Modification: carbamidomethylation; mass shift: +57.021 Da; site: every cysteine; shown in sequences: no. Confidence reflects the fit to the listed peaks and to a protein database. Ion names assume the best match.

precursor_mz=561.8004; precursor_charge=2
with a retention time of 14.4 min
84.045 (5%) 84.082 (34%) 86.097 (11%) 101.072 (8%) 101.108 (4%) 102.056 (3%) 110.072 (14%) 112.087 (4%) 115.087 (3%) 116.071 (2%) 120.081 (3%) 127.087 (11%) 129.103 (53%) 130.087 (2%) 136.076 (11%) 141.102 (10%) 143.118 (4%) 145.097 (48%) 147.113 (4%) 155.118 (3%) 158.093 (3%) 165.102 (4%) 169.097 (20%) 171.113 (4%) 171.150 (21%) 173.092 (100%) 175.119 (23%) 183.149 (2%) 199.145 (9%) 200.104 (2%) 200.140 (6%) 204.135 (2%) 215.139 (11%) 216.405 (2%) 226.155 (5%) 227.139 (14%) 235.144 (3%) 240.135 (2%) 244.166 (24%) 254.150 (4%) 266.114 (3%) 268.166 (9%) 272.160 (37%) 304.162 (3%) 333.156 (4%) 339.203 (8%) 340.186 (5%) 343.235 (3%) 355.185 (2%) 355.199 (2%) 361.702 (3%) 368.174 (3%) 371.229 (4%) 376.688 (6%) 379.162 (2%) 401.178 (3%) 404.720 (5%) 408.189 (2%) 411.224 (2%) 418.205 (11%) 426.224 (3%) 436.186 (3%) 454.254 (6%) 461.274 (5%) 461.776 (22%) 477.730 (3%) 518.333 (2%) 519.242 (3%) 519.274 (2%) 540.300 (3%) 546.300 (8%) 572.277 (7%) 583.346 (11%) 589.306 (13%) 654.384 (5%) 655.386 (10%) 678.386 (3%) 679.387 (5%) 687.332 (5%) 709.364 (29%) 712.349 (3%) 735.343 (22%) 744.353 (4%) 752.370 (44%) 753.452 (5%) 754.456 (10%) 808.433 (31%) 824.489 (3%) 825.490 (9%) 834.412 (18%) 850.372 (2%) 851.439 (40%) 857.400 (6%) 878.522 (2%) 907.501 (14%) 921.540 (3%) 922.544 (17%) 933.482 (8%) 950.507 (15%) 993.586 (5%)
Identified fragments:
m/z 175.119: y1
m/z 304.162: y2
m/z 418.205: y3
m/z 589.306: y4
m/z 752.370: y5
m/z 376.688: y5(2+)
m/z 851.439: y6
m/z 426.224: y6(2+)
m/z 950.507: y7
m/z 173.092: b2
m/z 272.160: b3
m/z 371.229: b4
m/z 158.093: y1-17
m/z 401.178: y3-17
m/z 572.277: y4-17
m/z 735.343: y5-17
m/z 368.174: y5-17(2+)
m/z 834.412: y6-17
m/z 933.482: y7-17
m/z 254.150: b3-18
m/z 145.097: a2
m/z 244.166: a3
m/z 343.235: a4
m/z 143.118: AV-28 internal
m/z 171.113: AV internal
m/z 171.150: VV-28 internal
m/z 199.145: VV internal
m/z 84.045: immonium E-18
m/z 102.056: immonium E
m/z 112.087: immonium R-17
m/z 136.076: immonium Y
Candidate sequences:
1) TAVVYK[Carbamyl]NER (strong)
Modifications: carbamylation on K6
Formula: C48H79N15O16
Intensity explained: 49%
Protein match: AMP-dependent synthetase and ligase (Modular protein) (NITINOP_2396, A0A0S4KVV5)
Position in protein: 559-567
Neutral mass: 1121.586 Da

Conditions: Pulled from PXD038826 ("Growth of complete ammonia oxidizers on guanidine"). This sample is of Candidatus Nitrospira inopinata origin. Cells lysed in urea/thiourea, reduced with DTT, alkylated with iodoacetamide, trypsin digested, desalted on C18 ZipTips; nanoLC-MS on Q Exactive HF, Orbitrap MS 350-1550 m/z at 120,000 resolution. Digest: trypsin. Peptides were fragmented with HCD and the spectra were recorded on Q Exactive HF.